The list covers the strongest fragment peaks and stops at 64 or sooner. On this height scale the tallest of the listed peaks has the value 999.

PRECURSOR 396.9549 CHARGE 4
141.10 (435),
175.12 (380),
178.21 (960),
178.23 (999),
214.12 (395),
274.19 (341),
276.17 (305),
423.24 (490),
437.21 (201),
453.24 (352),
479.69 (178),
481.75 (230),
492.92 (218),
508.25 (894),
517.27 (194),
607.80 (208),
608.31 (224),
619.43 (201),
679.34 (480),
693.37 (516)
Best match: K(+114.04)QHRPSNAEFTR [confident, 99%]
Monoisotopic mass: 1583.7917 Da
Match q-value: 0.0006
Precursor neutral mass: 1583.790 Da
Order not shown by the fragments: K1-Q2, R4-N7
Interpreted peaks: 175.12 y1 | 276.17 y2 | 423.24 y3 | 607.80 y10++ | 508.25 b3 | 481.75 b7++ | 517.27 b8++ | 437.21 b10+++

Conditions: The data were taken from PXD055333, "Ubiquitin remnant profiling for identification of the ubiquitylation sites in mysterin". The sample was sourced from Homo sapiens. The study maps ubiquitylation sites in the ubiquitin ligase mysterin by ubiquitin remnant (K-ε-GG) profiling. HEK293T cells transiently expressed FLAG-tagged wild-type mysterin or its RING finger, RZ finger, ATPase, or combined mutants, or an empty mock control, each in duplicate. Recorded for this sample: strain: HEK293T; material: cells; genotype: mysterin RING finger and ATPase mutant (H4014N/K2426A/K2775A) overexpression; extract: K-ε-GG ubiquitin remnant peptide enrichment. For digestion, trypsin was used. Spectra from Orbitrap Fusion Lumos, fragmentation method HCD.